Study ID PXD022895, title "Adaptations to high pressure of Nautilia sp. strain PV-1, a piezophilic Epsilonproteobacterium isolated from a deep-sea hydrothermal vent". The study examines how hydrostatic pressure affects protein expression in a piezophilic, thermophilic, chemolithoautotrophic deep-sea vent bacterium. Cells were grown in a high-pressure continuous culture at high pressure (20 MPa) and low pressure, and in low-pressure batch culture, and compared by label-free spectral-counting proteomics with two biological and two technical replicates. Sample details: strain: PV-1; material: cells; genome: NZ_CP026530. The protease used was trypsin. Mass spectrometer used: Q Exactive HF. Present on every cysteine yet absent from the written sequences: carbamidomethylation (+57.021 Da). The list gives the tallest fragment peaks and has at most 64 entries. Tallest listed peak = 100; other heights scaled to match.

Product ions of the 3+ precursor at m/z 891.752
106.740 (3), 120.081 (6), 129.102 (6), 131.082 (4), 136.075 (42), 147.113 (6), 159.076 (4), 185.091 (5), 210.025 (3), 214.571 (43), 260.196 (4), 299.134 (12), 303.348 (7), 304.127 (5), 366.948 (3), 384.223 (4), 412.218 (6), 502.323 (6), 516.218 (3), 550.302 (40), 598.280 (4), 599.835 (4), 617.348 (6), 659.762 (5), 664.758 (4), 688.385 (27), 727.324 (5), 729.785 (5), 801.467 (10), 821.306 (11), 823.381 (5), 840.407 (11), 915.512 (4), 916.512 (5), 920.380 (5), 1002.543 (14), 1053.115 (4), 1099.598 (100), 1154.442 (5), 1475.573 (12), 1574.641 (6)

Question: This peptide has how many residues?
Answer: 23 residues.

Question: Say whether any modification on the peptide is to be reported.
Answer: The answer is yes: oxidation on M5.

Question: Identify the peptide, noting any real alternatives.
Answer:
* GTYSM[Oxidation]VFDHYEEVPSNIADEIIK, 0.99

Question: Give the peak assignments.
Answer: 1099.598 = y10, 136.075 = immonium Y, 550.302 = y10^2+, 688.385 = y6, 1002.543 = y9, 299.134 = int. PSN, 1475.573 = b12, 801.467 = y7, 1574.641 = b13, 120.081 = immonium F, 502.323 = y4, 412.218 = int. PSNI, 617.348 = y5, 129.102 = y1-H2O, 147.113 = y1, 304.127 = b3-H2O, 185.091 = int. PS, 159.076 = b2, 598.280 = int. PSNIAD, 131.082 = a2, 915.512 = y8, 664.758 = b11-H2O^2+, 260.196 = y2, 599.835 = y11^2+